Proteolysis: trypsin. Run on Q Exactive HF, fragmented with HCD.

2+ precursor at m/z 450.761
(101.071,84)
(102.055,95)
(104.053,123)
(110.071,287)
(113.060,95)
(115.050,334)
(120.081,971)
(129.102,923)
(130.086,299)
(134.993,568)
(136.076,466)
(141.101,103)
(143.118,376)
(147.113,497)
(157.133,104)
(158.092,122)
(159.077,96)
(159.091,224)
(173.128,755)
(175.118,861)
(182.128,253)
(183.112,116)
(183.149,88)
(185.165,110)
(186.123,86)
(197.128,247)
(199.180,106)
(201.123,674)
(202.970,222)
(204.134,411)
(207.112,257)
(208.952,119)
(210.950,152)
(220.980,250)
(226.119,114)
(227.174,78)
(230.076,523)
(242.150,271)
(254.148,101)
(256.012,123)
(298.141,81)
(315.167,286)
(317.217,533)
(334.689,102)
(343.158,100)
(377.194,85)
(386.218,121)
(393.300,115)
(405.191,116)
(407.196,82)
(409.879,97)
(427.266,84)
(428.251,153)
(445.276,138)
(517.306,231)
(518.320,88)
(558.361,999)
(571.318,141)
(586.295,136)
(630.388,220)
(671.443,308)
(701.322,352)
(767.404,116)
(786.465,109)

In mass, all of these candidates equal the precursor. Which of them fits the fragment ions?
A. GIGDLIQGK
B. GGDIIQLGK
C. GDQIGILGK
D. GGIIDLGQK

Candidate B.

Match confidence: very high, 99%
Peak annotations: 147.113 y1, 204.134 y2, 317.217 y3, 445.276 y4, 558.361 y5, 671.443 y6, 786.465 y7, 115.050 b2, 230.076 b3, 343.158 b4, 129.102 y1-H2O, 130.086 y1-NH3, 186.123 y2-H2O, 427.266 y4-H2O, 428.251 y4-NH3, 315.167 a4, 101.071 Q immonium